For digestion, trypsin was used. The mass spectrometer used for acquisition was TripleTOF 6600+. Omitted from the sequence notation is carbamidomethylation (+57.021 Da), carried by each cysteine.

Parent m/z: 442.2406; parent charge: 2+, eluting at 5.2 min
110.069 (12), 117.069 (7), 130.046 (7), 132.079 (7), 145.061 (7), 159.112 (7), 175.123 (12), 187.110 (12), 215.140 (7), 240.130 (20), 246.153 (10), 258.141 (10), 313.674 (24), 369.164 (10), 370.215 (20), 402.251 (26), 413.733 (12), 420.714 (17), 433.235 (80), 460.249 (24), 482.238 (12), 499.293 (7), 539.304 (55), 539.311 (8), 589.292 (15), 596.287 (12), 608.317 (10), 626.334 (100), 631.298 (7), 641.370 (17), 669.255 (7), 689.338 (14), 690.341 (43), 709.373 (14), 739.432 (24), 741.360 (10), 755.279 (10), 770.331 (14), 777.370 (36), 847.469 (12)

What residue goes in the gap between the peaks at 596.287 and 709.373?
Measured gap 113.086 versus residue mass 113.084: a match to leucine or isoleucine (L/I).

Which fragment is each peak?
mz,ion
110.069,immonium H
117.069,a2
145.061,b2
175.123,y1
240.130,b3-H2O
258.141,b3
313.674,y5^2
370.215,y6^2
402.251,y3
413.733,y7^2
433.235,p-H2O^2
482.238,b5
539.304,y4
596.287,b6
608.317,y5-H2O
626.334,y5
709.373,b7
739.432,y6

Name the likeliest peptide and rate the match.
1. GSLSHNLR (99%)

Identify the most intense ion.
m/z 626.334 is y5: the last 5 residues (SHNLR), charge 1+.

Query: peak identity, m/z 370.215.
m/z 370.215 is due to y6^2, that is, the last 6 residues (LSHNLR), charge 2+.

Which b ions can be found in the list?
b2, b3, b5, b6 and b7.

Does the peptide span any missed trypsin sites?
No site was missed.